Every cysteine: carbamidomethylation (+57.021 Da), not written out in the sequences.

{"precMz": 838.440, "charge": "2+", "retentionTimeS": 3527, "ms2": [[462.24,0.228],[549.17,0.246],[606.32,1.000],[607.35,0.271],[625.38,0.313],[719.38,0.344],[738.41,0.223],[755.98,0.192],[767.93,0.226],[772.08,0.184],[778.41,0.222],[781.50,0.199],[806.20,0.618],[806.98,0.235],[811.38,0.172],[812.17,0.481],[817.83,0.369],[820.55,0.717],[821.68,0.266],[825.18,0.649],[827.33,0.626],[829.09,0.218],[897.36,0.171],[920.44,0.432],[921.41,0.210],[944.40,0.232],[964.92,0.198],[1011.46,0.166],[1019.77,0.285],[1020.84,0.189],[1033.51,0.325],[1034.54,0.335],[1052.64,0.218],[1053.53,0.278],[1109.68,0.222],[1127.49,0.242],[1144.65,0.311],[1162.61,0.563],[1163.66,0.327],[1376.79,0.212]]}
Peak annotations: 462.24 = y4 | 549.17 = y5 | 606.32 = y6 | 607.35 = y6 13C | 625.38 = b6-H2O | 719.38 = y7 | 738.41 = b7-H2O | 920.44 = y9 | 921.41 = y9 13C | 1033.51 = y10 | 1052.64 = b10-H2O | 1053.53 = b10-NH3 | 1109.68 = b11-H2O | 1127.49 = b11 | 1162.61 = y11 | 1163.66 = y11 13C | 1376.79 = y13
Peptide call: EAVTLELNSLGSSEAR, firm
Modified residues: none
Elemental formula: C69H118N20O28
Calculated mass: 1674.8424 Da
Explained intensity: 44%
Backbone bonds with an ion: 8 of 15
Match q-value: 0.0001
Order not shown by the fragments: E1-V3, T4-L5, N8-S9, S13-R16

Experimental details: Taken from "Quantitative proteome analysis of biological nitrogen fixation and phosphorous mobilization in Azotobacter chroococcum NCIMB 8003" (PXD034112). Recorded for this sample: organism: Azotobacter chroococcum; strain: NCIMB 8003; material: cells. Digested with trypsin. Instrument and fragmentation method: Orbitrap Fusion, CID. MS2 resolution: low (0.5 m/z tolerance).